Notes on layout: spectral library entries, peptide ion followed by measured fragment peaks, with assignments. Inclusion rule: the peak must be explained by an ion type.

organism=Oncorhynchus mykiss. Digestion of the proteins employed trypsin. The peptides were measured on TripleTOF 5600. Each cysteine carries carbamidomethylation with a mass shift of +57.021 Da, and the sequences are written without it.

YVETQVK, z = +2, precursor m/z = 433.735
604.328:1.00 "y5"
235.145:0.40 "a2"
703.400:0.32 "y6"
475.278:0.15 "y4"
586.317:0.13 "y5-H2O"
263.135:0.11 "b2"
374.234:0.09 "y3"
229.117:0.04 "int VE"
246.180:0.03 "y2"
424.727:0.03 "parent-H2O++"
720.353:0.02 "b6"
685.386:0.02 "y6-H2O"
Estimated probability: 0.99